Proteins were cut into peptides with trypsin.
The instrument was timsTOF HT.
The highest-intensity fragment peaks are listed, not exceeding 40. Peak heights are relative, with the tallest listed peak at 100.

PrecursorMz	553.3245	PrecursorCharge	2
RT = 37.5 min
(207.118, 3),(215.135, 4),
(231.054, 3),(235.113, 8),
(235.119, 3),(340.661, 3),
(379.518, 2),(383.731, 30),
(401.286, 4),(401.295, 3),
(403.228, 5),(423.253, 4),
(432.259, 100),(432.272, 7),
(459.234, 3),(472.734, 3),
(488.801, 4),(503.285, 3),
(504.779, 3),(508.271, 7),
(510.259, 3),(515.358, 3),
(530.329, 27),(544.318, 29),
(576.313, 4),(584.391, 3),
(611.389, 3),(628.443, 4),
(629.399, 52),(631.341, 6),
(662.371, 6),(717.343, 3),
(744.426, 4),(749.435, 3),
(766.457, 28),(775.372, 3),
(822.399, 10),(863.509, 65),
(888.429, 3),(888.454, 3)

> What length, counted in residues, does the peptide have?
Residue count: 9.

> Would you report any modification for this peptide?
No, none.

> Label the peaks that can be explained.
401.286: y(3) +IIR | 530.329: y(4) +E | 629.399: y(5) +V | 766.457: y(6) +H | 383.731: y(6)^2 | 863.509: y(7) +P | 432.259: y(7)^2 | 488.801: y(8)^2 +I | 576.313: b(5) | 611.389: y(5)-18 | 749.435: y(6)-17 | 423.253: y(7)-18^2 | 459.234: b(4)-18 | 544.318: parent-18^2 | 235.119: int. PH

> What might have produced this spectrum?
EIPHVEIIR, high

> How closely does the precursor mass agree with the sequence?
m/z calculated: 553.3218. Resulting error: +4.8 ppm.